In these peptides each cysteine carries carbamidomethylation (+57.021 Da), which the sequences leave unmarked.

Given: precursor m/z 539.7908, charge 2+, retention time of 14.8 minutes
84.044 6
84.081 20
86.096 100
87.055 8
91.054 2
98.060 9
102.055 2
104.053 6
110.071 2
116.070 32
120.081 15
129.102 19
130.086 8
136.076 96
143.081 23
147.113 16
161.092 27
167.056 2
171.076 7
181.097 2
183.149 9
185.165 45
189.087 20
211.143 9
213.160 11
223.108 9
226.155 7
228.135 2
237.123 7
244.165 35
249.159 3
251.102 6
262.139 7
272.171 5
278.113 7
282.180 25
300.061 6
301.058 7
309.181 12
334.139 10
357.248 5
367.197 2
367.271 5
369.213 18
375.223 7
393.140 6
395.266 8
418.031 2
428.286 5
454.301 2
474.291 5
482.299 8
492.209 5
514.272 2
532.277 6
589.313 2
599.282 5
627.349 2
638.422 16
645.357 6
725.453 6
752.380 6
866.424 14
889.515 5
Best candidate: VLNYDVIDK, firm
Calculated mass: 1077.5706 Da
Precursor mass error: -3.3 ppm
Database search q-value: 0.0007
Protein: Flagellar hook-associated protein 2 (fliD, P96786)
Observed mass: 1077.567 Da
Marked peaks:
147.113: y1
262.139: y2
375.223: y3
474.291: y4
589.313: y5
752.380: y6
866.424: y7
213.160: b2
129.102: y1-H2O
130.086: y1-NH3
185.165: a2
393.140: internal-NYD
492.209: internal-NYDV
84.081: K-NH3 immonium
86.096: L/I immonium
87.055: N immonium
136.076: Y immonium
Likely interfering peptide: STYSPIAIPK, 2+, precursor 538.80. Ions: b2 189.087, y2 244.165, y3 357.248, y4 428.286, y6 638.422, y7 725.453

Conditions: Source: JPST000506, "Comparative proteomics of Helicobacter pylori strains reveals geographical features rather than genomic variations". The sample: organism: Helicobacter pylori. The proteins were cleaved with trypsin.